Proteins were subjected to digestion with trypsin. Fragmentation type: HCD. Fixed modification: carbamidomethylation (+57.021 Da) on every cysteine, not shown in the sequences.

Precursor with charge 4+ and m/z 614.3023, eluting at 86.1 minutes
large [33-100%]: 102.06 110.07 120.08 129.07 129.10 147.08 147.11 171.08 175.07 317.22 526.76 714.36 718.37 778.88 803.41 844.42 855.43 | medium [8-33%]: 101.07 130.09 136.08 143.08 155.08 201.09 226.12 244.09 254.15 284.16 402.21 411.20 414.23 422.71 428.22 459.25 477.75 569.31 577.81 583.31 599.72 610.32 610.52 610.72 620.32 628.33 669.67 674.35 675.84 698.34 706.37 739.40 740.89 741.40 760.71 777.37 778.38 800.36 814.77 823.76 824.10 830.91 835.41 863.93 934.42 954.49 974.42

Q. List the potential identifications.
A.
  SSSSVHLM[+15.9949]EPQTTVVHNATDGIK | confident, 99%

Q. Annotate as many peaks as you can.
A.
- y1, 147.11
- y3, 317.22
- y7, 718.37
- y8, 855.43
- y8²⁺, 428.22
- y9, 954.49
- y9²⁺, 477.75
- y11²⁺, 577.81
- y12²⁺, 628.33
- y14²⁺, 740.89
- y18³⁺, 669.67
- y21³⁺, 760.71
- b2, 175.07
- b7, 698.34
- b9, 974.42
- y1-H2O, 129.10
- y1-NH3, 130.09
- y4-H2O, 414.23
- b3-H2O, 244.09
- a2, 147.08
- internal SSVH, 411.20
- Q immonium, 101.07
- E immonium, 102.06
- H immonium, 110.07

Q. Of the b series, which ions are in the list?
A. b2, b7 and b9.

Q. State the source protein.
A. Isoform 5 of Calcium/calmodulin-dependent protein kinase type II subunit gamma (CAMK2G, Q13555-5), residues 355 to 377.

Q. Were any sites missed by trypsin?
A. None present.